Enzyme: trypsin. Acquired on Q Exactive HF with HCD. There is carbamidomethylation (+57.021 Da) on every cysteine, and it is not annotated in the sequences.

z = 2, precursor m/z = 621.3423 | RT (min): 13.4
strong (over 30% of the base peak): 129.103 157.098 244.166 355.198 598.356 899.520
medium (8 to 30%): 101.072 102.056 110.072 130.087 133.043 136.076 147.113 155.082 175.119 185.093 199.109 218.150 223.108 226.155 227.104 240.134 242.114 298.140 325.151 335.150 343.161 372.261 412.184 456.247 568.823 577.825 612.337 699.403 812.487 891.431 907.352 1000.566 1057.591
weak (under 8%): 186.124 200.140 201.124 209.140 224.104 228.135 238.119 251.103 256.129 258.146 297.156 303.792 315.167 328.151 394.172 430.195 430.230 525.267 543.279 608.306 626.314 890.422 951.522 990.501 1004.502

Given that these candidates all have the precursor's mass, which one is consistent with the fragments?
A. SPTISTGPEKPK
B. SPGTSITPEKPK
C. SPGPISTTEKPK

The answer is SPGTSITPEKPK, option B. b and y ion matches: 7 for A, 15 for B and 8 for C.

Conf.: 99%
Assigned peaks: 102.056 is immonium E, 129.103 is y1-H2O, 130.087 is y1-NH3, 147.113 is y1, 155.082 is internal PG, 157.098 is a2, 185.093 is b2, 199.109 is internal TP, 201.124 is internal SI, 224.104 is b3-H2O, 226.155 is y2-H2O, 227.104 is internal PE, 238.119 is internal PGT-H2O, 240.134 is internal EK-H2O, 242.114 is b3, 244.166 is y2, 256.129 is internal PGT, 258.146 is internal EK, 315.167 is a4, 325.151 is b4-H2O, 328.151 is internal TPE, 343.161 is b4, 355.198 is internal PEK, 372.261 is y3, 412.184 is b5-H2O, 430.195 is b5, 456.247 is internal TPEK, 525.267 is b6-H2O, 543.279 is b6, 568.823 is y11-H2O^2, 577.825 is y11^2, 598.356 is y5, 612.337 is precursor-H2O^2, 626.314 is b7-H2O, 699.403 is y6, 812.487 is y7, 899.520 is y8, 1000.566 is y9, 1057.591 is y10